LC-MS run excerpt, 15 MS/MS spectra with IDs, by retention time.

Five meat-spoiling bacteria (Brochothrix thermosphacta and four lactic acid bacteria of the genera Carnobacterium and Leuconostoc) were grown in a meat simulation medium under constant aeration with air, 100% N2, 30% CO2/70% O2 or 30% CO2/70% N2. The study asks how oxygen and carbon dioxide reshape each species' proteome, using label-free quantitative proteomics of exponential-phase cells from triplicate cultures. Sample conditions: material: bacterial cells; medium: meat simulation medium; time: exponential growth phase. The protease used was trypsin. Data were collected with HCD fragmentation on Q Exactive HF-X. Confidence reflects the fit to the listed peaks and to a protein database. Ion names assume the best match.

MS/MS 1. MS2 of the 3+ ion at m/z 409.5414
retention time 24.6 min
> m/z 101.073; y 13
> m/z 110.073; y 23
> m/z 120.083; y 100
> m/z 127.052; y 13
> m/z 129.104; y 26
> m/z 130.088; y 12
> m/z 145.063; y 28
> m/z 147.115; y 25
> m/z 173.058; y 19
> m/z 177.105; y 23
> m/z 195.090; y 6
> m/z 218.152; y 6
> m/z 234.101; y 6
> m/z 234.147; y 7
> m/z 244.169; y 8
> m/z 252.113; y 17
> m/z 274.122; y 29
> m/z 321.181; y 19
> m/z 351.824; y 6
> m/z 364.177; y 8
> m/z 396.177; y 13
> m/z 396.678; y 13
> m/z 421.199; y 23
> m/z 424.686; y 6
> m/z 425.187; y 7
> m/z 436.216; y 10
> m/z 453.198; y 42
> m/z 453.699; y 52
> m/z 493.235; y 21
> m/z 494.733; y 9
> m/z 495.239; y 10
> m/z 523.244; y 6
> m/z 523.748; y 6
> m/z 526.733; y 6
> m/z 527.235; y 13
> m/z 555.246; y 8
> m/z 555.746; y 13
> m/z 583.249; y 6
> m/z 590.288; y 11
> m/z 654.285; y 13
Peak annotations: 147.12 is y1 +K, 218.15 is y2 +A, 436.22 is y8^2, 493.24 is y10^2 +GG, 129.10 is y1-H2O, 130.09 is y1-NH3, 101.07 is a2, 110.07 is H immonium
Peptide call: GAIGGHQDAAMAK
Reliability: fairly confident, 90%
Modifications: none; Elemental formula: C50H83N17O17S; Monoisotopic mass: 1225.5874 Da; Mass error: +12.2 ppm; Matched intensity: 20%; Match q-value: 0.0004; Neutral mass: 1225.602 Da

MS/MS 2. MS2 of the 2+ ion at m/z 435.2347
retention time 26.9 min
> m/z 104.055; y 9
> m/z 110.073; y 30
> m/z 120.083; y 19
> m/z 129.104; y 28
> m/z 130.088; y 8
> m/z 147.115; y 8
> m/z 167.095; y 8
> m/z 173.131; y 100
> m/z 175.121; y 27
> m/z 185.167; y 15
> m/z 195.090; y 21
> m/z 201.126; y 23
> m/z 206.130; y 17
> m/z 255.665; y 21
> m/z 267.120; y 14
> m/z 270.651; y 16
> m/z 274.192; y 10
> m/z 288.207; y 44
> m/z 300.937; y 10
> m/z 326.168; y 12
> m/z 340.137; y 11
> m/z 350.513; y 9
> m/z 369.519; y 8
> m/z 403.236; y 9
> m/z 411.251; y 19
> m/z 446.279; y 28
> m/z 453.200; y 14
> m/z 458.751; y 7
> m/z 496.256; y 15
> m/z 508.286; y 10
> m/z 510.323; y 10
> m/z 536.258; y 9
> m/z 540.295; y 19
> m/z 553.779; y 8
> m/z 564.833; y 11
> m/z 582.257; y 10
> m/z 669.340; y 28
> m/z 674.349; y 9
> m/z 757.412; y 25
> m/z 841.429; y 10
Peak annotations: 175.12 is y1 +R, 288.21 is y2 +I, 403.24 is y3 +D, 540.30 is y4 +H, 270.65 is y4^2, 669.34 is y5 +E, 201.13 is b2 +SL, 582.26 is b5 +EHD, 326.17 is y5-H2O^2, 173.13 is a2, 110.07 is H immonium
Peptide call: SLEHDIR
Reliability: confident, 99%
Modifications: none; Elemental formula: C36H60N12O13; Monoisotopic mass: 868.4403 Da; Mass error: +16.7 ppm; Matched intensity: 45%; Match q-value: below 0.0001; Neutral mass: 868.455 Da

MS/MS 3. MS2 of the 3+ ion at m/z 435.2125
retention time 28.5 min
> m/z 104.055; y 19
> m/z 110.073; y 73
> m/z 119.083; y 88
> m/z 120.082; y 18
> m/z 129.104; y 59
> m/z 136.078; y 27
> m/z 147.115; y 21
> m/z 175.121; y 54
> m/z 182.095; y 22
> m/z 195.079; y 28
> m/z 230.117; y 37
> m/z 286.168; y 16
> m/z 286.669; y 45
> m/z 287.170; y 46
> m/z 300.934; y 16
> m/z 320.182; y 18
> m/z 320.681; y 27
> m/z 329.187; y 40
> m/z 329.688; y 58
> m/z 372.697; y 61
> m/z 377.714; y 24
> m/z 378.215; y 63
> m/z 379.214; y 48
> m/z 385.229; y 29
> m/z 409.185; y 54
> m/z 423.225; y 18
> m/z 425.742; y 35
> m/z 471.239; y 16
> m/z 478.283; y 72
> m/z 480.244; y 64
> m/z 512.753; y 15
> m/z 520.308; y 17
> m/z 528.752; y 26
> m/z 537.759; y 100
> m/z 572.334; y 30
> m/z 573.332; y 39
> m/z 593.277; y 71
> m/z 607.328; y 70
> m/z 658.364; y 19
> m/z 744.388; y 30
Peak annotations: 175.12 is y1 +R, 379.21 is y3 +GF, 478.28 is y4 +V, 607.33 is y5 +E, 744.39 is y6 +H, 372.70 is y6^2, 423.23 is y7^2 +T, 480.24 is y9^2 +GG, 537.76 is y10^2 +D, 230.12 is b2 +TQ, 471.24 is y9-H2O^2, 528.75 is y10-H2O^2, 593.28 is y11-NH3^2, 110.07 is H immonium, 120.08 is F immonium
Peptide call: TQDGGTHEVGFR
Reliability: confident, 99%
Modifications: none; Elemental formula: C54H82N18O20; Monoisotopic mass: 1302.5953 Da; Mass error: +15.6 ppm; Matched intensity: 47%; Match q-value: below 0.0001; Neutral mass: 1302.616 Da

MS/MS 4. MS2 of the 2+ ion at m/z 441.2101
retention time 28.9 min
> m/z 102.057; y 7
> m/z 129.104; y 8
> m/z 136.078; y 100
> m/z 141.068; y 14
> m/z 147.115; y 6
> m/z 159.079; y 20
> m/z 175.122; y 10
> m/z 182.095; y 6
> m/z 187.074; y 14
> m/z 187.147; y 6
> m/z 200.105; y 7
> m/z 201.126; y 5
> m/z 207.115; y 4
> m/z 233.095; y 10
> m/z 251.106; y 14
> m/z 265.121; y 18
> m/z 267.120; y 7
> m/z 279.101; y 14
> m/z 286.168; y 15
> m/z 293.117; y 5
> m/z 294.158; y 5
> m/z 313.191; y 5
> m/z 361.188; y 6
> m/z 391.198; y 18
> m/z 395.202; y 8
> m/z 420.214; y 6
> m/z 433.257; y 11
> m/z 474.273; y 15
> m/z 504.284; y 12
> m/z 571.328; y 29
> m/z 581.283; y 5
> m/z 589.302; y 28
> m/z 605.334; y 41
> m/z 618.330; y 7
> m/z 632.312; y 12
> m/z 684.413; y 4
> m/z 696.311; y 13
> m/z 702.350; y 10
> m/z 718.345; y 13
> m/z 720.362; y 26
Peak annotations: 175.12 is y1 +R, 361.19 is y3 +GE, 474.27 is y4 +L, 589.30 is y5 +D, 718.35 is y6 +E, 293.12 is b2 +YE, 265.12 is a2, 102.06 is E immonium, 136.08 is Y immonium
Peptide call: YEDLGER
Reliability: confident, 99%
Modifications: none; Elemental formula: C37H56N10O15; Monoisotopic mass: 880.3927 Da; Mass error: +14.7 ppm; Matched intensity: 36%; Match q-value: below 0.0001; Neutral mass: 880.406 Da

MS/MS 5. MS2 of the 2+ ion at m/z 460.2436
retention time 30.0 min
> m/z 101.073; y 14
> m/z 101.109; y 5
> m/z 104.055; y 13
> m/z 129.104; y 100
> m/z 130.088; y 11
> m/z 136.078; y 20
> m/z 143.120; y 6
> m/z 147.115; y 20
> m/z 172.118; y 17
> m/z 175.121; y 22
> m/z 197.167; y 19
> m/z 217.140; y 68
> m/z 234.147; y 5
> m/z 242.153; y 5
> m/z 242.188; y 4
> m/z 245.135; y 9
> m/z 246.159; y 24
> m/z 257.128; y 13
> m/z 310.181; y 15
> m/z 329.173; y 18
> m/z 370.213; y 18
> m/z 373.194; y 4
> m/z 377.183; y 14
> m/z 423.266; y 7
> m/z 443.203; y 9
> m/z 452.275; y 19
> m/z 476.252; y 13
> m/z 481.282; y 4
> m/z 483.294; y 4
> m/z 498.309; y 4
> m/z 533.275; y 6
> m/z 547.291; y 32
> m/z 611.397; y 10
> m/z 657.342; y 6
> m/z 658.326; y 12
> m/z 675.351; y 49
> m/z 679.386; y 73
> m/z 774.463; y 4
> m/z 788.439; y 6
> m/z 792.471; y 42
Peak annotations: 175.12 is y1 +R, 377.18 is y3 +SD, 476.25 is y4 +V, 547.29 is y5 +A, 675.35 is y6 +Q, 788.44 is y7 +I, 245.14 is b2 +MI, 373.19 is b3 +Q, 657.34 is y6-H2O, 658.33 is y6-NH3, 329.17 is y6-H2O^2, 217.14 is a2, 101.07 is Q immonium, 104.06 is M immonium
Peptide call: MIQAVSDR
Reliability: confident, 99%
Modifications: none; Elemental formula: C37H66N12O13S; Monoisotopic mass: 918.4593 Da; Mass error: +14.5 ppm; Matched intensity: 37%; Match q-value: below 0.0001; Neutral mass: 918.473 Da
Likely also present: KIGAQLYK, charge 2, m/z 460.79; its peaks: 147.12 is y1, 242.19 is b2, 310.18 is y2, 423.27 is y3, 498.31 is b5, 611.40 is b6, 679.39 is y6, 774.46 is b7, 792.47 is y7

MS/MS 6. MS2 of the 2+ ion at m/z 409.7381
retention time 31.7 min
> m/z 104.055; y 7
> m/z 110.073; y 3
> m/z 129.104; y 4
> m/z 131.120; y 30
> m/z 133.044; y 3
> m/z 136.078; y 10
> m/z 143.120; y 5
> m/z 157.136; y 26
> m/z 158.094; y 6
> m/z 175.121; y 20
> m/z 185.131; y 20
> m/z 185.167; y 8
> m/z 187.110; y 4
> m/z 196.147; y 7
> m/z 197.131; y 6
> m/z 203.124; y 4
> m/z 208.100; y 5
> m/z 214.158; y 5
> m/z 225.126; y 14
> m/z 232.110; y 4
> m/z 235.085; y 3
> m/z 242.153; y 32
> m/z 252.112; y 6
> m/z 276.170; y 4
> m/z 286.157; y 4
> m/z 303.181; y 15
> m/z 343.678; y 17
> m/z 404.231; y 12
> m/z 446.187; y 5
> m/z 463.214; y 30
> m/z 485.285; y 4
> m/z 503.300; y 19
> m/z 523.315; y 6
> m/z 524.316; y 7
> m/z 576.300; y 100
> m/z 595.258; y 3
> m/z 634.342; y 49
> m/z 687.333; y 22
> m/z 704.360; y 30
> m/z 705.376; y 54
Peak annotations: 175.12 is y1 +R, 276.17 is y2 +T, 404.23 is y3 +Q, 503.30 is y4 +V, 634.34 is y5 +M, 705.38 is y6 +A, 185.13 is b2 +IA, 158.09 is y1-NH3, 485.29 is y4-H2O, 157.14 is a2, 104.06 is M immonium
Peptide call: IAMVQTR
Reliability: confident, 99%
Modifications: none; Elemental formula: C34H63N11O10S; Monoisotopic mass: 817.4480 Da; Mass error: +16.6 ppm; Matched intensity: 36%; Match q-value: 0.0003; Neutral mass: 817.462 Da

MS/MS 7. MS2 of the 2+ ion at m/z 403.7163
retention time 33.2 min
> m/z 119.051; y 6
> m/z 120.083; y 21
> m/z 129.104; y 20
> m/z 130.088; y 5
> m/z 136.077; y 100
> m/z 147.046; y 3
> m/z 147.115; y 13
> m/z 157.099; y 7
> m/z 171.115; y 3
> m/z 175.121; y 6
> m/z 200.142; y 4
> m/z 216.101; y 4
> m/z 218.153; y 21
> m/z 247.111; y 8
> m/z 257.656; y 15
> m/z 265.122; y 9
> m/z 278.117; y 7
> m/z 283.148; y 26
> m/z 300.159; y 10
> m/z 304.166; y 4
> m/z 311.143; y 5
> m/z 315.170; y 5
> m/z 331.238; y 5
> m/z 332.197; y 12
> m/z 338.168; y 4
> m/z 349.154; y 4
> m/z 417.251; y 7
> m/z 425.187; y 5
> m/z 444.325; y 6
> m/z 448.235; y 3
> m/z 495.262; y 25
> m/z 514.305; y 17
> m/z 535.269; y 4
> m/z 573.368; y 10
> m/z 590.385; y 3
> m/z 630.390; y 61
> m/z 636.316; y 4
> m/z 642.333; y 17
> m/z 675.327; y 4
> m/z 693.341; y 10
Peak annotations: 175.12 is y1 +R, 448.24 is y3 +WS, 535.27 is y4 +S, 636.32 is y5 +T, 693.34 is y6 +G, 171.12 is b2 +LG, 675.33 is y6-H2O, 338.17 is y6-H2O^2
Peptide call: LGTSWSR
Reliability: fairly confident, 90%
Modifications: none; Elemental formula: C35H55N11O11; Monoisotopic mass: 805.4083 Da; Mass error: +12.1 ppm; Matched intensity: 8%; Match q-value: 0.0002; Neutral mass: 805.418 Da

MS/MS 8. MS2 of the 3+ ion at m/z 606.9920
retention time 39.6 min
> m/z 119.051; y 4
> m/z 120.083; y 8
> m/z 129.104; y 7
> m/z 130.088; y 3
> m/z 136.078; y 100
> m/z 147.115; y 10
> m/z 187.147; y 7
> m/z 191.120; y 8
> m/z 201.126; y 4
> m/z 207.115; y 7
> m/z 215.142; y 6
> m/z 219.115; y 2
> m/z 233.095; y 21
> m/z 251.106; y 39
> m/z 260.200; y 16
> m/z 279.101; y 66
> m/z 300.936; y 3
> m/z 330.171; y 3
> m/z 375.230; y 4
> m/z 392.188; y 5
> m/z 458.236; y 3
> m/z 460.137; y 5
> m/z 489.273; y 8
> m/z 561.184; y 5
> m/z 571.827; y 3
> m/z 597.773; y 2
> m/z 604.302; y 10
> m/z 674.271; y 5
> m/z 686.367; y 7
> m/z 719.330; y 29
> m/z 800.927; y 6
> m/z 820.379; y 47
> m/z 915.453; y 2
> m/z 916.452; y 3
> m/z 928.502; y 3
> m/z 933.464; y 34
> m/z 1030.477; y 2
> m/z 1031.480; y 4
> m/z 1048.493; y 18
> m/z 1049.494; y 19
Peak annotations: 686.37 is y6, 928.50 is y8 +NK, 571.83 is y10^2 +TI, 800.93 is y14^2, 219.12 is b2 +AF, 191.12 is a2, 120.08 is F immonium
Peptide call: AFDETITINKPTANQR
Reliability: fairly confident, 90%
Modifications: none; Elemental formula: C78H127N23O27; Monoisotopic mass: 1817.9272 Da; Mass error: +14.8 ppm; Matched intensity: 7%; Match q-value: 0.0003; Neutral mass: 1817.954 Da
Likely also present: YDLTDDNDLK, charge 2, m/z 606.28; its peaks: 147.12 is y1, 260.20 is y2, 279.10 is b2, 375.23 is y3, 392.19 is b3, 489.27 is y4, 604.30 is y5, 719.33 is y6, 820.38 is y7, 933.46 is y8, 1048.49 is y9

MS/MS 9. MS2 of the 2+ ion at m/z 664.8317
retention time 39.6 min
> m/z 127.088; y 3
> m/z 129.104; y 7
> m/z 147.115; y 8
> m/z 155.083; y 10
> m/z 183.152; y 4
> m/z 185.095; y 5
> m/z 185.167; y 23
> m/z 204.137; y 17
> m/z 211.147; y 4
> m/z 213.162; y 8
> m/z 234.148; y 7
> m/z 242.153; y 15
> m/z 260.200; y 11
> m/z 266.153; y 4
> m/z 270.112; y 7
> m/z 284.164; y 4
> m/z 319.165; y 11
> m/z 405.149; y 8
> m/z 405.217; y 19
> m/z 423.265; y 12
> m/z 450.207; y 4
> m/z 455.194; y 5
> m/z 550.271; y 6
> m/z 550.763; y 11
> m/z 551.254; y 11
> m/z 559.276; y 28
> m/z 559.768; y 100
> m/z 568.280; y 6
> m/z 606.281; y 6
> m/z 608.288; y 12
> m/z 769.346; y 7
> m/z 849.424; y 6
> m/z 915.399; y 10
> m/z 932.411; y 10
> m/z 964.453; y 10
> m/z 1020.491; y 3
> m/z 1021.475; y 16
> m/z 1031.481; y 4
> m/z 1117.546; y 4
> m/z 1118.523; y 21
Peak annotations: 147.12 is y1 +K, 234.15 is y2 +S, 606.28 is y6, 769.35 is y7 +Y, 932.41 is y8 +Y, 1031.48 is y9 +V, 1118.52 is y10 +S, 608.29 is y11^2 +P, 211.15 is b2 +IP, 129.10 is y1-H2O, 183.15 is a2
Peptide call: IPSVYYGAEDSK
Reliability: fairly confident, 90%
Modifications: none; Elemental formula: C60H89N13O21; Monoisotopic mass: 1327.6296 Da; Mass error: +14.5 ppm; Matched intensity: 19%; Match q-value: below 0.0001; Neutral mass: 1327.649 Da

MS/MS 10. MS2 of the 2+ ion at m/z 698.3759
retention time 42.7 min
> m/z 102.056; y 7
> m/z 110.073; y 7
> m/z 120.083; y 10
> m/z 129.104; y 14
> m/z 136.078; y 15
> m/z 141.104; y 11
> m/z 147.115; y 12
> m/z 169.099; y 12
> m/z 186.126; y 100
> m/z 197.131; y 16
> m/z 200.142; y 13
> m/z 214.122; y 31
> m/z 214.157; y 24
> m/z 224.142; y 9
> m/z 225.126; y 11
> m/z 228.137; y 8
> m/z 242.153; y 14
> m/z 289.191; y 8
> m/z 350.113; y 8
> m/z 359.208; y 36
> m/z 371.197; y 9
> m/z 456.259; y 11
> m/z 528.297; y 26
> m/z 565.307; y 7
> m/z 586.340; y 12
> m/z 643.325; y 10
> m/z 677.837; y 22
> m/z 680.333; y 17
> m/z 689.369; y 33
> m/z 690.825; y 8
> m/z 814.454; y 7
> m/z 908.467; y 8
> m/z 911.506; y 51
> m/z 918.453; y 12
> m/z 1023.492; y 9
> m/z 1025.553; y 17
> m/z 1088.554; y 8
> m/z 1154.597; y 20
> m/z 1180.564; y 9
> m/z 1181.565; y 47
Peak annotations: 359.21 is y3 +PSR, 586.34 is y5 +NI, 814.45 is y7 +DI, 911.51 is y8 +P, 456.26 is y8^2, 1025.55 is y9 +N, 1154.60 is y10 +E, 242.15 is b2 +QL, 371.20 is b3 +E, 224.14 is b2-H2O, 225.13 is b2-NH3, 214.16 is a2, 689.37 is parent-H2O^2, 102.06 is E immonium
Peptide call: QLENPDINIPSR
Reliability: confident, 99%
Modifications: none; Elemental formula: C59H98N18O21; Monoisotopic mass: 1394.7154 Da; Mass error: +15.6 ppm; Matched intensity: 37%; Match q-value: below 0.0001; Neutral mass: 1394.737 Da
Likely also present: NVGTDNIDFEAAK, charge 2, m/z 697.34; its peaks: 147.12 is y1, 214.12 is b2, 289.19 is y3, 565.31 is y5, 680.33 is y6, 1180.56 is y11

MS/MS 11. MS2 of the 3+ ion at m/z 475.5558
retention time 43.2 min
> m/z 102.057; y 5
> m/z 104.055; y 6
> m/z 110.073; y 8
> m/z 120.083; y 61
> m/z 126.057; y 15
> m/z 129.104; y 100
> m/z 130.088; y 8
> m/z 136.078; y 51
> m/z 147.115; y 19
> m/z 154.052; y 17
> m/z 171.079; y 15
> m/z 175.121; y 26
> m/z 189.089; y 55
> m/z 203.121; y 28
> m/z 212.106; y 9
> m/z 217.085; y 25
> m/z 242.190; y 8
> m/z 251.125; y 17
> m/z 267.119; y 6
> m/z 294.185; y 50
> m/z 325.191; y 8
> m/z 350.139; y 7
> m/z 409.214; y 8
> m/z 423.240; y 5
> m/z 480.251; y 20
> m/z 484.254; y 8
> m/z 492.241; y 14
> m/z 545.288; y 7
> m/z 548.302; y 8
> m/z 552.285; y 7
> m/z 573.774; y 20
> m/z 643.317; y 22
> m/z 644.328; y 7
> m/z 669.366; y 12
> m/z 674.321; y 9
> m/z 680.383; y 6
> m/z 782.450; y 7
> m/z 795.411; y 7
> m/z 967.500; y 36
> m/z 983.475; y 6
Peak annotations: 175.12 is y1 +R, 423.24 is y3 +TF, 552.29 is y4 +E, 680.38 is y5 +K, 795.41 is y6 +D, 983.48 is y8 +GM, 492.24 is y8^2, 573.77 is y9^2 +Y, 203.12 is y3-H2O^2, 251.13 is a2, 102.06 is E immonium, 104.06 is M immonium, 120.08 is F immonium, 136.08 is Y immonium
Peptide call: FMYGMDKETFR
Reliability: confident, 99%
Modifications: none; Elemental formula: C64H93N15O18S2; Monoisotopic mass: 1423.6264 Da; Mass error: +13.4 ppm; Matched intensity: 34%; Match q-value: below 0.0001; Neutral mass: 1423.646 Da
Likely also present: SEIKPNIYADFK, charge 3, m/z 475.59; its peaks: 147.12 is y1, 217.09 is b2, 294.19 is y2, 409.21 is y3, 480.25 is y4, 643.32 is y5, 669.37 is b6, 782.45 is b7, 967.50 is y8

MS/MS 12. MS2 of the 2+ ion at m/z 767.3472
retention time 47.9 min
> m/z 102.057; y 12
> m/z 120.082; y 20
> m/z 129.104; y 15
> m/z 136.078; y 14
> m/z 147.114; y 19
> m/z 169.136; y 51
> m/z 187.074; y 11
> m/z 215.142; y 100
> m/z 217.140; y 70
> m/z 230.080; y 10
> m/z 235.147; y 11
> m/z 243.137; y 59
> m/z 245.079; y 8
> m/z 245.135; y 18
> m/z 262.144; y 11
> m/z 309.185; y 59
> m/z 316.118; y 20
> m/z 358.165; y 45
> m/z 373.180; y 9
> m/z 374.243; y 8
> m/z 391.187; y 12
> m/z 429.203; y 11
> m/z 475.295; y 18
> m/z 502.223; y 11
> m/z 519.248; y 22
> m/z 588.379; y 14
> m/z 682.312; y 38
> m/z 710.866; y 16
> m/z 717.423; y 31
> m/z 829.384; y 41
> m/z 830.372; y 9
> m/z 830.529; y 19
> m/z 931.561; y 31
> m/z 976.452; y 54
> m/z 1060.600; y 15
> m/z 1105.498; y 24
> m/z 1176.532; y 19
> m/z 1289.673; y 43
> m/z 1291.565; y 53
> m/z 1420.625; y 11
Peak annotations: 147.11 is y1 +K, 262.14 is y2 +D, 391.19 is y3 +E, 519.25 is y4 +Q, 682.31 is y5 +Y, 829.38 is y6 +F, 976.45 is y7 +F, 1105.50 is y8 +E, 1176.53 is y9 +A, 1291.57 is y10 +D, 243.14 is b2 +LE, 358.17 is b3 +D, 429.20 is b4 +A, 129.10 is y1-H2O, 373.18 is y3-H2O, 502.22 is y4-NH3, 215.14 is a2, 187.07 is DA internal, 245.08 is ED internal, 316.12 is EDA internal, 102.06 is E immonium, 120.08 is F immonium, 136.08 is Y immonium
Peptide call: LEDAEFFYQEDK
Reliability: fairly confident, 90%
Modifications: none; Elemental formula: C70H96N14O25; Monoisotopic mass: 1532.6671 Da; Mass error: +8.3 ppm; Matched intensity: 59%; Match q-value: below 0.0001; Species: Leuconostoc gasicomitatum; Neutral mass: 1532.680 Da

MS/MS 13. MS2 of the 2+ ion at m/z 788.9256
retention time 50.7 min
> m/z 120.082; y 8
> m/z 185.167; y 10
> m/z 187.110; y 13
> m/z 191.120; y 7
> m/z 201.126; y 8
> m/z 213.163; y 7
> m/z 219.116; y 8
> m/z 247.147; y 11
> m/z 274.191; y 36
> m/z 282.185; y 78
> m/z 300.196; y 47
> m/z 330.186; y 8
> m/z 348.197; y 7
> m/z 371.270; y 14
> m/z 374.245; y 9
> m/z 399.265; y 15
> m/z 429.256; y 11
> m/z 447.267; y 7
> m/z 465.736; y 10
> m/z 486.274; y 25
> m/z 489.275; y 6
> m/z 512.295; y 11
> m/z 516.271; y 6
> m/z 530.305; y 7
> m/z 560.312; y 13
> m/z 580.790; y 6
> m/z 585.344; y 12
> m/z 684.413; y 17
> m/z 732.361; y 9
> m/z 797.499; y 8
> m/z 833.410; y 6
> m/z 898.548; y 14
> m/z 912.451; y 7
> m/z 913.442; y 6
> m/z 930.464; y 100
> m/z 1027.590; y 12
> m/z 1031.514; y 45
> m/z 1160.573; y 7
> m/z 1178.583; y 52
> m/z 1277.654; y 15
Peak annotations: 374.25 is y3 +NLK, 489.28 is y4 +D, 560.31 is y5 +A, 732.36 is y7 +GD, 833.41 is y8 +T, 930.46 is y9 +P, 465.74 is y9^2, 1031.51 is y10 +T, 1178.58 is y11 +F, 1277.65 is y12 +V, 187.11 is b2 +VS, 300.20 is b3 +I, 399.27 is b4 +V, 912.45 is y9-H2O, 913.44 is y9-NH3, 1160.57 is y11-H2O, 580.79 is y11-H2O^2, 282.19 is b3-H2O, 371.27 is a4, 185.17 is IV-CO internal, 201.13 is SI internal, 213.16 is IV internal, 247.15 is VF internal, 330.19 is VFT-H2O internal, 348.20 is VFT internal, 447.27 is SIVF internal, 120.08 is F immonium
Peptide call: VSIVFTPTGDADNLK
Reliability: confident, 99%
Modifications: none; Elemental formula: C70H113N17O24; Monoisotopic mass: 1575.8144 Da; Mass error: +14.1 ppm; Matched intensity: 75%; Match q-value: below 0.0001; Neutral mass: 1575.837 Da
Likely also present: AFTTQETIVVPDVR, charge 2, m/z 788.43; its peaks: 219.12 is b2, 274.19 is y2, 486.27 is y4, 585.34 is y5, 684.41 is y6, 797.50 is y7, 898.55 is y8, 1027.59 is y9

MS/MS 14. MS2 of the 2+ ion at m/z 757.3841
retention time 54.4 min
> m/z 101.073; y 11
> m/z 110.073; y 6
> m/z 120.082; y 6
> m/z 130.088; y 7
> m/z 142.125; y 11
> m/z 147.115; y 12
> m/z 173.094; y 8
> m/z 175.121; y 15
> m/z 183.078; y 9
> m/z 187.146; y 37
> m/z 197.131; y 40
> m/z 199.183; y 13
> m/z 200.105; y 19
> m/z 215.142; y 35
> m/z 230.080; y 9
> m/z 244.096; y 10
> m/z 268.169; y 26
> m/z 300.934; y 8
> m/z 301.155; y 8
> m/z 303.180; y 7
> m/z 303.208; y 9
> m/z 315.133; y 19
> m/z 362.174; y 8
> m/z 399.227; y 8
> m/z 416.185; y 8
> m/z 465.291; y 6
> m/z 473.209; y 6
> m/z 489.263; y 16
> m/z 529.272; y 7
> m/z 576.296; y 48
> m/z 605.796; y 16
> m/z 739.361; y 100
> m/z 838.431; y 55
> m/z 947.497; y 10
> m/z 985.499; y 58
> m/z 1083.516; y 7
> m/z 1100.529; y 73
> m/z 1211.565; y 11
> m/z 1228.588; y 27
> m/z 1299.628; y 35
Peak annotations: 175.12 is y1 +R, 303.18 is y2 +Q, 489.26 is y3 +W, 576.30 is y4 +S, 739.36 is y5 +Y, 838.43 is y6 +V, 985.50 is y7 +F, 1100.53 is y8 +D, 1228.59 is y9 +Q, 1299.63 is y10 +A, 215.14 is b2 +LT, 529.27 is b5 +AQD, 605.80 is y9-H2O^2, 197.13 is b2-H2O, 268.17 is b3-H2O, 187.15 is a2, 173.09 is TA internal, 200.11 is AQ internal, 244.10 is QD internal, 301.16 is TAQ internal, 315.13 is AQD internal, 362.17 is DFV internal, 416.19 is TAQD internal, 101.07 is Q immonium, 120.08 is F immonium
Peptide call: LTAQDFVYSWQR
Reliability: confident, 99%
Modifications: none; Elemental formula: C70H100N18O20; Monoisotopic mass: 1512.7361 Da; Mass error: +11.6 ppm; Matched intensity: 84%; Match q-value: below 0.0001; Neutral mass: 1512.754 Da

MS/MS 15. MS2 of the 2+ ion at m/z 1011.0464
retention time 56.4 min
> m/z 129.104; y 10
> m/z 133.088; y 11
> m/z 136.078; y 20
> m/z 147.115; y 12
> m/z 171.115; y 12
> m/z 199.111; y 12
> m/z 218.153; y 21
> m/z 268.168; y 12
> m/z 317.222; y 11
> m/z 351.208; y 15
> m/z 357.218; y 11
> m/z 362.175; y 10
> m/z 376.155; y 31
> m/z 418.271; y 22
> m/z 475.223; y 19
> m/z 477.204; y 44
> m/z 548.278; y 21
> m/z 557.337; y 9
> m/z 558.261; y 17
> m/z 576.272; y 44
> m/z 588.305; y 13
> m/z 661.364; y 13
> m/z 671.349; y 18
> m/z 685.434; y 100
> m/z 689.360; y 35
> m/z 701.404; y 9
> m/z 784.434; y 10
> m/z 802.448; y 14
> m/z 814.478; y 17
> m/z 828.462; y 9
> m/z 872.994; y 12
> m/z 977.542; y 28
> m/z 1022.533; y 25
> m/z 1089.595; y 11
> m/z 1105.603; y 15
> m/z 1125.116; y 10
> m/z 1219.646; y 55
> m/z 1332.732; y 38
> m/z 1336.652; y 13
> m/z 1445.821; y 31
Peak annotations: 147.12 is y1 +K, 218.15 is y2 +A, 317.22 is y3 +V, 418.27 is y4 +T, 685.43 is y7 +PGL, 814.48 is y8 +E, 977.54 is y9 +Y, 1105.60 is y10 +Q, 1219.65 is y11 +N, 1332.73 is y12 +L, 1445.82 is y13 +L, 199.11 is b2 +TP, 362.18 is b3 +Y, 477.20 is b4 +D, 576.27 is b5 +V, 689.36 is b6 +L, 802.45 is b7 +L, 1336.65 is b11, 129.10 is y1-H2O, 558.26 is b5-H2O, 671.35 is b6-H2O, 784.43 is b7-H2O, 171.12 is a2, 548.28 is a5, 661.36 is a6, 268.17 is PGL internal, 376.16 is PYD internal, 475.22 is PYDV internal, 136.08 is Y immonium
Peptide call: TPYDVLLNQYEPGLTVAK
Reliability: confident, 99%
Modifications: none; Elemental formula: C93H145N21O29; Monoisotopic mass: 2020.0517 Da; Mass error: +13.1 ppm; Matched intensity: 84%; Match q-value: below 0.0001; Neutral mass: 2020.078 Da